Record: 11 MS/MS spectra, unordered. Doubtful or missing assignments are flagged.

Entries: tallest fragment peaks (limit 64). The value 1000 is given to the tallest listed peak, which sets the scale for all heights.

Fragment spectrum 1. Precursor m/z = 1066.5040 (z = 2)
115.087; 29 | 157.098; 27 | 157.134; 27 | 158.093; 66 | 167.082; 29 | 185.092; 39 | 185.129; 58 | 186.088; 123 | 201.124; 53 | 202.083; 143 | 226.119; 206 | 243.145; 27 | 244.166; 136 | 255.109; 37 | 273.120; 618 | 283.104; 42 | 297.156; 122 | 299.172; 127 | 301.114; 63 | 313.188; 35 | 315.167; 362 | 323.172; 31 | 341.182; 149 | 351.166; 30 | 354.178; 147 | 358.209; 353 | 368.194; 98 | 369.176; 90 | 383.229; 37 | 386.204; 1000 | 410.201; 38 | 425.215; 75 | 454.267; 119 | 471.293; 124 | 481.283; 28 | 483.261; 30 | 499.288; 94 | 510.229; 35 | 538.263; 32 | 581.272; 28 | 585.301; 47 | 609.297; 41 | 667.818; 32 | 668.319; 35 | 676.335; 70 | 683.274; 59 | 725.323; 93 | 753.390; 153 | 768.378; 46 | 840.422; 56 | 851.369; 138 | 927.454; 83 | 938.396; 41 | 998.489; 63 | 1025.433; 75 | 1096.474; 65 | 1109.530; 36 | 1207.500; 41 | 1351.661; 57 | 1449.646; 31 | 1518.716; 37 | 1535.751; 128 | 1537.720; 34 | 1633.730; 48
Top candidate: ISNAIPSPQQASSPAGSQS[Phospho]PK
Reliability: 95%
Other contenders: none
Precursor mass error: -0.6 ppm | Matched intensity: 88% | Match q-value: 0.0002 | Protein: phosphoserine phosphatase (NCU02004, Q7SFM8) | Species: Neurospora crassa
Annotated peaks: y2 at 244.17, y6 at 683.27, y8 at 851.37, y9 at 938.40, y10 at 1025.43, y11 at 1096.47, y14 at 1449.65, y14²⁺ at 725.32, y16 at 1633.73, b2 at 201.12, b3 at 315.17, b4 at 386.20, b5 at 499.29, y3-H3PO4 at 313.19, y6-H3PO4 at 585.30, y8-H3PO4 at 753.39, y9-H3PO4 at 840.42, y10-H3PO4 at 927.45, y11-H3PO4 at 998.49, y12-NH3 at 1207.50, y14-H3PO4 at 1351.66, y14-H3PO4²⁺ at 676.34, y16-H3PO4 at 1535.75, y16-H3PO4²⁺ at 768.38, b3-H2O at 297.16, b4-H2O at 368.19, b4-NH3 at 369.18, b5-H2O at 481.28, a4 at 358.21, a5 at 471.29, internal-PS-CO at 157.10, internal-AI-CO at 157.13, internal-NA-CO at 158.09, internal-PS-H2O at 167.08, internal-PS at 185.09, internal-AI at 185.13, internal-NA at 186.09, internal-SN at 202.08, internal-PQ at 226.12, internal-SNA-H2O at 255.11, internal-SNA at 273.12, internal-NAI at 299.17, internal-PQQ at 354.18, internal-PSPQ at 410.20, internal-PQQA at 425.22, internal-PSPQQ at 538.26, internal-PSPQQA at 609.30

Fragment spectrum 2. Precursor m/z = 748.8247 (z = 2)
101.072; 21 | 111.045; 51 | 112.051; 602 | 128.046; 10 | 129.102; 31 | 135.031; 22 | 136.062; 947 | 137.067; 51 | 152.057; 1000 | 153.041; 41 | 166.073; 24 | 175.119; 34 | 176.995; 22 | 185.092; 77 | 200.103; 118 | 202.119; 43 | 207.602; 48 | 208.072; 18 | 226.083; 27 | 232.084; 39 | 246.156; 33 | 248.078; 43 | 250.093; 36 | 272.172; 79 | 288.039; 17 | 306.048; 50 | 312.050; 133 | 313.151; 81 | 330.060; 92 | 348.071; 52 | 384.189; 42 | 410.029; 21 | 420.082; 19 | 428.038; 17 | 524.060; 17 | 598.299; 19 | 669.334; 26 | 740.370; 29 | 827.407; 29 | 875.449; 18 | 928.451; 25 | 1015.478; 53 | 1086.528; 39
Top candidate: [Acetyl]-AAQASTSAAQS[Phospho]EPR
Reliability: 90%
Other contenders: none
Precursor mass error: +3.0 ppm | Matched intensity: 13% | Protein: type I protein arginine methyltransferase (prm-3, Q1K5I1) | Species: Neurospora crassa
Annotated peaks: y1 at 175.12, y2 at 272.17, b2 at 185.09, b3 at 313.15, b4 at 384.19, y5-H3PO4 at 598.30, y6-H3PO4 at 669.33, y7-H3PO4 at 740.37, y8-H3PO4 at 827.41, y9-H3PO4 at 928.45, y10-H3PO4 at 1015.48, y11-H3PO4 at 1086.53, imm. Q at 101.07

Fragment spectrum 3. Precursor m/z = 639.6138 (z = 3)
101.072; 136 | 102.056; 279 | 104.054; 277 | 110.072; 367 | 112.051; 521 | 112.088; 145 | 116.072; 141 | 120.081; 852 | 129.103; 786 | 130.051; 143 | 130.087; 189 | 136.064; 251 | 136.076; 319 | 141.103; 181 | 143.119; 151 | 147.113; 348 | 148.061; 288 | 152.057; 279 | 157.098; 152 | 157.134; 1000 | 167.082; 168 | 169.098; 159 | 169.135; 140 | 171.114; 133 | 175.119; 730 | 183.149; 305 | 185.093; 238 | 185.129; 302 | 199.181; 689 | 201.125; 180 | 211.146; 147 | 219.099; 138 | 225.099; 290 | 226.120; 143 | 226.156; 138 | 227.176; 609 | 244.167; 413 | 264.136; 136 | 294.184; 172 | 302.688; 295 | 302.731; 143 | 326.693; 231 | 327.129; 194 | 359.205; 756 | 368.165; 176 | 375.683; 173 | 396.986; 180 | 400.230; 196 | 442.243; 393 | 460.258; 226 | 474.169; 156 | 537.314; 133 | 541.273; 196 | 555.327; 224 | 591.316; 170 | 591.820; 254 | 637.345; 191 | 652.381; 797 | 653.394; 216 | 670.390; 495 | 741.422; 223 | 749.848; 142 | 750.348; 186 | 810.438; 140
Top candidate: ALSHKSS[Phospho]FNDPLT[Phospho]PSR
Reliability: 45%
Other contenders: ALSHKS[Phospho]SFNDPLT[Phospho]PSR (35%); ALS[Phospho]HKSSFNDPLT[Phospho]PSR (5%)
Same sequence; the site is what is uncertain.
Protein: Uncharacterized protein (NCU01277, Q7S7B5) | Species: Neurospora crassa
Annotated peaks for the first candidate: y1 at 175.12, y3 at 359.21, y6 at 750.35, y6²⁺ at 375.68, b2 at 185.13, b5 at 537.31, y4-H3PO4 at 442.24, y5-H3PO4 at 555.33, y6-H3PO4 at 652.38, y6-H3PO4²⁺ at 326.69, a2 at 157.13, a3 at 244.17, internal-NDP at 327.13, imm. H at 110.07, imm. R-NH3 at 112.09, imm. F at 120.08

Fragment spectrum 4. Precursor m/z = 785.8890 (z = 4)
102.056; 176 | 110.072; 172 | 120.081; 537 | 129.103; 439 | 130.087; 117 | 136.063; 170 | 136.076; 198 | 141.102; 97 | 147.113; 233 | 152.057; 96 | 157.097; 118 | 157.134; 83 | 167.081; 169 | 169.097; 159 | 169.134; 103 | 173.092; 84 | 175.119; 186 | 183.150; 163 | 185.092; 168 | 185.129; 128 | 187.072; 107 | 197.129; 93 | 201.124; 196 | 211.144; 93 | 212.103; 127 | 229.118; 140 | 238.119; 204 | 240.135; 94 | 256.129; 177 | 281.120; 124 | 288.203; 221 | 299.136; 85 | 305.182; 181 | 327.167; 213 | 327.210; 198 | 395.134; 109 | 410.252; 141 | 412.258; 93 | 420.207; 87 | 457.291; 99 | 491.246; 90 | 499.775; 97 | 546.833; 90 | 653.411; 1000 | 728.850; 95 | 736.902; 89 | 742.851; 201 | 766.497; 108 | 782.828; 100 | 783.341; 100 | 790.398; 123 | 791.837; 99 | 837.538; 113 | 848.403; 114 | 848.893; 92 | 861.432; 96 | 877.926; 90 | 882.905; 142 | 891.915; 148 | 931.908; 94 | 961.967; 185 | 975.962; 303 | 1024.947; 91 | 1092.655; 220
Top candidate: NS[Phospho]MRPATESREGSVPNSPAPSAALPVGRPK
Reliability: 40%
Other contenders: NSMRPATES[Phospho]REGSVPNSPAPSAALPVGRPK (15%); NSMRPAT[Phospho]ESREGSVPNSPAPSAALPVGRPK (15%); NSMRPATESREGS[Phospho]VPNSPAPSAALPVGRPK (15%)
Same sequence; the site is what is uncertain.
Protein: Translation initiation factor 4B (NCU00457, Q7RXY7) | Species: Neurospora crassa
Annotated peaks for the first candidate: y1 at 147.11, y4 at 457.29, y6 at 653.41, y6²⁺ at 327.21, y7 at 766.50, y8 at 837.54, y11 at 1092.66, y11²⁺ at 546.83, b14²⁺ at 791.84, b19²⁺ at 1024.95, y1-H2O at 129.10, y1-NH3 at 130.09, b14-H3PO4²⁺ at 742.85, b14-H2O²⁺ at 782.83, b16-H3PO4²⁺ at 848.40, b17-H3PO4²⁺ at 891.92, b17-H2O²⁺ at 931.91, b19-H3PO4²⁺ at 975.96, internal-SPA-H2O at 238.12, internal-SPA at 256.13, internal-PNS at 299.14, internal-APSA at 327.17, internal-PVGR at 410.25, imm. E at 102.06

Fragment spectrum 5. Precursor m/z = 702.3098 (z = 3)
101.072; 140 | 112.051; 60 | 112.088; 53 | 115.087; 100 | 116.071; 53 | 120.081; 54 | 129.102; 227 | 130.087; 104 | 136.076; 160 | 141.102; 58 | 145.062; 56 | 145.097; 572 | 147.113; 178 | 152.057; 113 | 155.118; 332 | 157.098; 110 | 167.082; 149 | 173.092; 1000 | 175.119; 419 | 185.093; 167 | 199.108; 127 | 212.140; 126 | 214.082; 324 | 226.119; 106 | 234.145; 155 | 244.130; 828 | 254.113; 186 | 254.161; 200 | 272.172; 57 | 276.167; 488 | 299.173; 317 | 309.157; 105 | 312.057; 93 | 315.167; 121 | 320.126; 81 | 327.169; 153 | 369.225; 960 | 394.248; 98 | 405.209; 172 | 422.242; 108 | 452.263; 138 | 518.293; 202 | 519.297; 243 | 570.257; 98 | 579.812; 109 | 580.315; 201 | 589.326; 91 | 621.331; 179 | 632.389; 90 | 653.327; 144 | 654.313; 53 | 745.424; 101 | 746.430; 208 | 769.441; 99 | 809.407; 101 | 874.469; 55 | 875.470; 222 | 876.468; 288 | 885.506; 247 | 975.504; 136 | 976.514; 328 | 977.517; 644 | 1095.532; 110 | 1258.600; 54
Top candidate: TAAAPSSYYSAQGYHT[Phospho]PPR
Reliability: 99%
Other contenders: none
Precursor mass error: +1.2 ppm | Matched intensity: 42% | Protein: Cell pattern formation-associated protein asm-1 (Asm-1, Q1K6U0) | Species: Neurospora crassa
Annotated peaks: y1 at 175.12, y2 at 272.17, y3 at 369.23, b2 at 173.09, b3 at 244.13, b4 at 315.17, y2-H2O at 254.16, y4-H3PO4 at 452.26, y5-H3PO4 at 589.33, y7-H3PO4 at 809.41, y7-H3PO4²⁺ at 405.21, y10-H3PO4 at 1095.53, y11-H3PO4 at 1258.60, b3-H2O at 226.12, a2 at 145.10, internal-AAPS at 327.17, imm. Q at 101.07, imm. R-NH3 at 112.09, imm. Y at 136.08

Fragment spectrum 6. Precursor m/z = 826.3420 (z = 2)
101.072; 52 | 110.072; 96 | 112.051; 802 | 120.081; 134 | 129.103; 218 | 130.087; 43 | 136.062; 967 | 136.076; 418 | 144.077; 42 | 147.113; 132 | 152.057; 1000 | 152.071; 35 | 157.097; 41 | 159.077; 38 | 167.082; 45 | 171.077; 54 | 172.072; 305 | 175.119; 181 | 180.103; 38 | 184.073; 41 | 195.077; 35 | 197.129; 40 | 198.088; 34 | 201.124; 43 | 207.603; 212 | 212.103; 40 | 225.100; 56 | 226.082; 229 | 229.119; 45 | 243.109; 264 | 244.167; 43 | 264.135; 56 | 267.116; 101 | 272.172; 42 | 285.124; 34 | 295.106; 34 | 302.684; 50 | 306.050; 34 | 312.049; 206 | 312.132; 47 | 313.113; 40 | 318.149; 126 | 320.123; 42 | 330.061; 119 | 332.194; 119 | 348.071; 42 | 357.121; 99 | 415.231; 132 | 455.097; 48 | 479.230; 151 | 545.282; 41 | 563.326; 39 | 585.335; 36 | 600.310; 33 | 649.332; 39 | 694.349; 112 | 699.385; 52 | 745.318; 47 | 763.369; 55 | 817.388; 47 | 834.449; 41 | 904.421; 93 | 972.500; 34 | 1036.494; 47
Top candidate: NGASTSGS[Phospho]FNGIM[Oxidation]GQK
Reliability: 70%
Other contenders: NGASTS[Phospho]GSFNGIM[Oxidation]GQK (20%); NGAST[Phospho]SGSFNGIM[Oxidation]GQK (10%)
Same sequence; the site is what is uncertain.
Protein: RCM-1 (rcm-1, V5INE2) | Species: Neurospora crassa
Annotated peaks for the first candidate: y1 at 147.11, y3 at 332.19, y4 at 479.23, y6 at 649.33, y7 at 763.37, b2 at 172.07, b3 at 243.11, y1-H2O at 129.10, y1-NH3 at 130.09, y4-CH4SO at 415.23, y6-CH4SO at 585.34, y10-H3PO4 at 1036.49, b3-H2O at 225.10, b3-NH3 at 226.08, b4-H2O at 312.13, b4-NH3 at 313.11, a2 at 144.08, internal-GIM[Oxidation] at 318.15, imm. Q at 101.07, imm. F at 120.08

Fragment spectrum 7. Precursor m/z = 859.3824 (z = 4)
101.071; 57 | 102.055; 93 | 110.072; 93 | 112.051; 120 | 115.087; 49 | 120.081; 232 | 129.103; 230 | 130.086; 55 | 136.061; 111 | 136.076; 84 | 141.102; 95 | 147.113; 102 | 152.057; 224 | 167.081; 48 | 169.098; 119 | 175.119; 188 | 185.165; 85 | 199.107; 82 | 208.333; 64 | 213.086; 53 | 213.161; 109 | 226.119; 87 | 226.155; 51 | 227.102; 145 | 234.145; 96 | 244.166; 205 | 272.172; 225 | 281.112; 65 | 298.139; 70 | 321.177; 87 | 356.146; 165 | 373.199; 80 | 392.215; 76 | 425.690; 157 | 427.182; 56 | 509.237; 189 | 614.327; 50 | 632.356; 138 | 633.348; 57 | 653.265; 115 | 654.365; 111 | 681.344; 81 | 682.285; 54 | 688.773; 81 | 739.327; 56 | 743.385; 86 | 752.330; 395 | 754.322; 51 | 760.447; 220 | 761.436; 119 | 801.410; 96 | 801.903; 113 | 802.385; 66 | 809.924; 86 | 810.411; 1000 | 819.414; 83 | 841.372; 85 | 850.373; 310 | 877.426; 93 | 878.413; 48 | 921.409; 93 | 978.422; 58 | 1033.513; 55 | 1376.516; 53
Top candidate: RSS[Phospho]LEVPEEAGSAISHPADGNSNGAAPAEAGT[Phospho]PK
Reliability: 35%
Other contenders: RS[Phospho]SLEVPEEAGSAISHPADGNSNGAAPAEAGT[Phospho]PK (25%)
Same sequence; the site is what is uncertain.
Annotated peaks for the first candidate: y1 at 147.11, y2 at 244.17, y6 at 682.29, y8 at 850.37, y8²⁺ at 425.69, y9 at 921.41, b5 at 653.27, b6 at 752.33, b8 at 978.42, y1-H2O at 129.10, y1-NH3 at 130.09, y2-H2O at 226.16, internal-PAE at 298.14, internal-PEE at 356.15, internal-PEEA at 427.18, imm. E at 102.06, imm. H at 110.07

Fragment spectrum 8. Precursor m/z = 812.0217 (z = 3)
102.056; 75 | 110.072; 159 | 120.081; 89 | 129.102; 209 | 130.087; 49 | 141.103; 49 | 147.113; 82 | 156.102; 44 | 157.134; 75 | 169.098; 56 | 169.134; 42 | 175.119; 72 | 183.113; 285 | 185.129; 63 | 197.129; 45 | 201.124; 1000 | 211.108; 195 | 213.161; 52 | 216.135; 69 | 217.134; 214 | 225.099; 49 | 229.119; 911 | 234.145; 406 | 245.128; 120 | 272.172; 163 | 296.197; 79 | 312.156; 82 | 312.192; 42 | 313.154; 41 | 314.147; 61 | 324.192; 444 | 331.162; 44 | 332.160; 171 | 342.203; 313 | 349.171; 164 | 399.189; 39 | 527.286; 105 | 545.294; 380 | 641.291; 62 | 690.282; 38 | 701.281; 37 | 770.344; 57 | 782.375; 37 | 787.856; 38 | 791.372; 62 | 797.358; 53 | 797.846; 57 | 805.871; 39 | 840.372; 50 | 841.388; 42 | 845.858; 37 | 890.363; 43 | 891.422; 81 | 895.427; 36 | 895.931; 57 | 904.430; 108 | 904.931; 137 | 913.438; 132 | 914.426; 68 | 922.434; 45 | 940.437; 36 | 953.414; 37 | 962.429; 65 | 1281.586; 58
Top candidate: EVLAPFS[Phospho]MSHTNGRTT[Phospho]PVDSK
Reliability: 20%
Other contenders: EVLAPFSMS[Phospho]HTNGRTT[Phospho]PVDSK (15%); EVLAPFSMSHT[Phospho]NGRTT[Phospho]PVDSK (10%); EVLAPFSMSHTNGRT[Phospho]T[Phospho]PVDSK (10%)
Same sequence; the site is what is uncertain.
Annotated peaks for the first candidate: y1 at 147.11, y2 at 234.15, y3 at 349.17, y5 at 545.29, b2 at 229.12, b3 at 342.20, y1-H2O at 129.10, y1-NH3 at 130.09, y2-H2O at 216.14, y3-H2O at 331.16, y5-H2O at 527.29, y15-H3PO4²⁺ at 840.37, y17-H3PO4²⁺ at 962.43, b2-H2O at 211.11, b3-H2O at 324.19, a1 at 102.06, a2 at 201.12, internal-AP-CO at 141.10, internal-LA-CO at 157.13, internal-AP at 169.10, internal-PV-CO at 169.13, internal-LA at 185.13, internal-PV at 197.13, internal-VL at 213.16, internal-PF-CO at 217.13, internal-SH at 225.10, internal-PF at 245.13, internal-PVD at 312.16, internal-PVDS at 399.19, imm. H at 110.07, imm. F at 120.08

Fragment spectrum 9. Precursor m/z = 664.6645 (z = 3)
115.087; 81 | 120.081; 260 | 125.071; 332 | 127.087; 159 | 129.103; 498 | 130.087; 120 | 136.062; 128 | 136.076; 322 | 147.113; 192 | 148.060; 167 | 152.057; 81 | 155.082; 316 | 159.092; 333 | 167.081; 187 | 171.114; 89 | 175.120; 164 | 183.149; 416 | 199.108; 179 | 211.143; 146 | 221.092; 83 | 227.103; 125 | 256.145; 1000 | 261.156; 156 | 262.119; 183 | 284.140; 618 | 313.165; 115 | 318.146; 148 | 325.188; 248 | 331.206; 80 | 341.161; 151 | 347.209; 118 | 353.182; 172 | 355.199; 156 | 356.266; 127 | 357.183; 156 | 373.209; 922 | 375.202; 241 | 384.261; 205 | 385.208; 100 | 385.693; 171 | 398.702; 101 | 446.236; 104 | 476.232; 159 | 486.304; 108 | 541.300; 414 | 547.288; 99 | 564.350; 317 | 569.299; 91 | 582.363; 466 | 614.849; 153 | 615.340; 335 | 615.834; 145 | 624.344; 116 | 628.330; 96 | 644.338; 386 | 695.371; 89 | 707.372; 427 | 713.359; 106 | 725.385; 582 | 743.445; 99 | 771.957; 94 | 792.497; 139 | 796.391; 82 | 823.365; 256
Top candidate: KVGVPTPINSSTS[Phospho]PTANGGK
Reliability: 80%
Other contenders: KVGVPTPINS[Phospho]STSPTANGGK (10%); KVGVPTPINSS[Phospho]TSPTANGGK (10%)
Same sequence; the site is what is uncertain.
Protein: Protein phosphatase PP2A regulatory subunit B (rgb-1, V5IPN6) | Species: Neurospora crassa
Annotated peaks for the first candidate: y1 at 147.11, y3 at 261.16, y4 at 375.20, y5 at 446.24, y6 at 547.29, y7 at 644.34, b4 at 384.26, b6 at 582.36, b8 at 792.50, y1-H2O at 129.10, y1-NH3 at 130.09, y8-H3PO4 at 713.36, y8-H3PO4²⁺ at 357.18, b2-NH3 at 211.14, b6-H2O at 564.35, b7-H2O²⁺ at 331.21, a4 at 356.27, internal-PIN at 325.19, internal-GVPT at 355.20

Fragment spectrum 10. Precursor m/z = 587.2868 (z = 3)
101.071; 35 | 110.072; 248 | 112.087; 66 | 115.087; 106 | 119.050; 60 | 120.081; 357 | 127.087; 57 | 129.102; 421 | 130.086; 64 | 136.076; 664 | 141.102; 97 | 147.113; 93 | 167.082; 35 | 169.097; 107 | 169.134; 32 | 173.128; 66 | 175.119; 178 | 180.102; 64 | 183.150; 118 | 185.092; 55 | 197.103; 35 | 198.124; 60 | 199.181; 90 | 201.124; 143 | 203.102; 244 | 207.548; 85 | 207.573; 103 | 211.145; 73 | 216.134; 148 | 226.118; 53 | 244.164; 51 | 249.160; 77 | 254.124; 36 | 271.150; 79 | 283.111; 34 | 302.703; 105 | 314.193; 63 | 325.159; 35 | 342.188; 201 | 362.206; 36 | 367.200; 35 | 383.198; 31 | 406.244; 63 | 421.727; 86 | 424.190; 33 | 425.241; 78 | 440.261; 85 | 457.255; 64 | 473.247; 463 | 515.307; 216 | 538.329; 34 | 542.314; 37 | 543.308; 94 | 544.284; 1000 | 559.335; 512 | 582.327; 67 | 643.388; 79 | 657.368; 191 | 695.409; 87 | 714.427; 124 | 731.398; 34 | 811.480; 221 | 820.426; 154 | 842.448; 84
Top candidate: SKS[Phospho]PSLLM[Oxidation]YLAGGRPS
Reliability: 60%
Other contenders: SKSPS[Phospho]LLM[Oxidation]YLAGGRPS (35%); S[Phospho]KSPSLLM[Oxidation]YLAGGRPS (5%)
Same sequence; the site is what is uncertain.
Protein: Uncharacterized protein (NCU02972, Q1K949) | Species: Neurospora crassa
Annotated peaks for the first candidate: y2 at 203.10, y3²⁺ at 180.10, y5 at 473.25, y6 at 544.28, y7 at 657.37, y8 at 820.43, b2 at 216.13, y2-H2O at 185.09, b2-H2O at 198.12, b6-H3PO4 at 582.33, b7-H3PO4 at 695.41, b8-H3PO4 at 842.45, b8-H3PO4²⁺ at 421.73, internal-GGR at 271.15, internal-AGGR at 342.19, internal-LM[Oxidation]Y at 424.19, imm. R-NH3 at 112.09, imm. Y at 136.08

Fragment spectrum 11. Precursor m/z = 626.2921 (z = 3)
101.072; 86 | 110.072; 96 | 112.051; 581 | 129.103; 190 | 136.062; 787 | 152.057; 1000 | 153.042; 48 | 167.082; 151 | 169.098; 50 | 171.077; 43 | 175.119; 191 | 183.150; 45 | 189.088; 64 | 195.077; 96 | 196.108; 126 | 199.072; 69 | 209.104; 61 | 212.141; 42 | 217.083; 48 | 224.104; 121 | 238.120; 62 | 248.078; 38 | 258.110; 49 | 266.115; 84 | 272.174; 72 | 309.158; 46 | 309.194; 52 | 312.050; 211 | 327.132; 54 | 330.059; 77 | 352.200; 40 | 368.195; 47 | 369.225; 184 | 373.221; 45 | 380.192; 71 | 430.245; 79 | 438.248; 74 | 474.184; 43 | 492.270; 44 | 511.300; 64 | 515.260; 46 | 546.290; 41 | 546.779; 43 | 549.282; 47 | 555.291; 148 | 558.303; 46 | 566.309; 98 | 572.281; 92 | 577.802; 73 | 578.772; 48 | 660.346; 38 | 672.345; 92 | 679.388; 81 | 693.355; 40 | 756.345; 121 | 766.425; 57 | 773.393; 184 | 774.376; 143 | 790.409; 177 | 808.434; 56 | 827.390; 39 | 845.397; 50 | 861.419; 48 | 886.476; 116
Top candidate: S[Phospho]ATGTTSTATKPTASSATR
Reliability: 35%
Other contenders: SATGT[Phospho]TSTATKPTASSATR (5%); SAT[Phospho]GTTSTATKPTASSATR (5%)
Same sequence; the site is what is uncertain.
Annotated peaks for the first candidate: y1 at 175.12, y7 at 693.36, y8 at 790.41, y8-NH3 at 773.39

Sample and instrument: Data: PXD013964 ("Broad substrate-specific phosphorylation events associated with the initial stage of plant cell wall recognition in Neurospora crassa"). The biological material was derived from Neurospora crassa. Protease for the digest: trypsin. Spectra were acquired on Q Exactive.